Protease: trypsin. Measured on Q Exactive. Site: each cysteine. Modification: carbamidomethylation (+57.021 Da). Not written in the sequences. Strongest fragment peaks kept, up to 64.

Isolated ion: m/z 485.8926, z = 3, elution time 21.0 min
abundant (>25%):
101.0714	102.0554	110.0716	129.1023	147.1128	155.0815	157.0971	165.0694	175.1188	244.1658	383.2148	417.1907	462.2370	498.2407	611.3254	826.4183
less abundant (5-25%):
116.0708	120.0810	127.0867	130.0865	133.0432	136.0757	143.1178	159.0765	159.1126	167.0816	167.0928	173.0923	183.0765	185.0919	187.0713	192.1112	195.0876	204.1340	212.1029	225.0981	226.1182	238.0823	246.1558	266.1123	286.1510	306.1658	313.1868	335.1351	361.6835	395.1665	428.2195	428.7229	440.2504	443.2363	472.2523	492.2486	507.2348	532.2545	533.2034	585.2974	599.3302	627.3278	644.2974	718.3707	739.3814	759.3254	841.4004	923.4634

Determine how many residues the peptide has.
It contains 13 residues.

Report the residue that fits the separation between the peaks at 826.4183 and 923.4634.
Here the gap is 97.0451, a match for proline (P) with its residue mass of 97.0528.

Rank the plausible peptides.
{"M[Oxidation]QADAPSQLDHAR": 0.99}

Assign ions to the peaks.
110.0716 → Imm-H
462.2370 → y8++
498.2407 → y4
175.1188 → y1
101.0714 → Imm-Q
611.3254 → y5
383.2148 → y3
826.4183 → y7
533.2034 → b5
923.4634 → y8
739.3814 → y6
246.1558 → y2
192.1112 → y3++
212.1029 → b2-CH4SO
361.6835 → y6-NH3++
306.1658 → y5++

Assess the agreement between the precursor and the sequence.
The calculated m/z is 485.8930, so the error is -0.9 ppm.

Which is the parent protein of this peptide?
Apolipoprotein A-I (apoa1, O42175), residues 21 to 33; it is shared, with other genes numbering 1.

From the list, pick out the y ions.
y1, y2, y3, y4, y5, y6, y7 and y8.